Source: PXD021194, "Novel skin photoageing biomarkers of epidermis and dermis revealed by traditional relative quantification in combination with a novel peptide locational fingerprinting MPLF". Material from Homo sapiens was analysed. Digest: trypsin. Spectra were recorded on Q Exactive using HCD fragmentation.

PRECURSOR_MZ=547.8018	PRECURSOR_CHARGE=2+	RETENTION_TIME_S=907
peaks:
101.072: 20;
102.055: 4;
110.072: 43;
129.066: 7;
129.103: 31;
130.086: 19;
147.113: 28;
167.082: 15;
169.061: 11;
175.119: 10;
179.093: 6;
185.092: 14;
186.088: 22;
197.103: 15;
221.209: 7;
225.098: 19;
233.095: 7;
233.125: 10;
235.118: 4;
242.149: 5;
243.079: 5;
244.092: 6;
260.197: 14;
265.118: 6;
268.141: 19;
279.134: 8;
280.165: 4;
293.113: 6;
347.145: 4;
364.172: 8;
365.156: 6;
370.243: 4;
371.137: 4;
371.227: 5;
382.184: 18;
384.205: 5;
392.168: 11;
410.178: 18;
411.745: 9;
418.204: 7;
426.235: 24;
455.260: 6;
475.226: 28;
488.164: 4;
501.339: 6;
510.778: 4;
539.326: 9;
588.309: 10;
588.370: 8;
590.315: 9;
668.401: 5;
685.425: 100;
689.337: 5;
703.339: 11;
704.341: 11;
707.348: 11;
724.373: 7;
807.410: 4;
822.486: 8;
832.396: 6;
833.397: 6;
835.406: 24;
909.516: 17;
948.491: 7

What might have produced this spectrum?
GQSHPSLQLK - 99%

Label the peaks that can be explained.
147.113 y(1), 260.197 y(2), 501.339 y(4), 588.370 y(5), 685.425 y(6), 822.486 y(7), 411.745 y(7)(2+), 909.516 y(8), 455.260 y(8)(2+), 186.088 b(2), 410.178 b(4), 707.348 b(7), 835.406 b(8), 418.204 b(8)(2+), 948.491 b(9), 129.103 y(1)-H2O, 130.086 y(1)-NH3, 370.243 y(3)-H2O, 371.227 y(3)-NH3, 668.401 y(6)-NH3, 510.778 y(9)-NH3(2+), 169.061 b(2)-NH3, 392.168 b(4)-H2O, 689.337 b(7)-H2O, 382.184 a(4), 807.410 a(8), 167.082 internal-PS-H2O, 185.092 internal-PS, 197.103 internal-SH-CO, 225.098 internal-SH, 235.118 internal-HP, 242.149 internal-LQ, 426.235 internal-PSLQ, 101.072 imm(Q), 110.072 imm(H)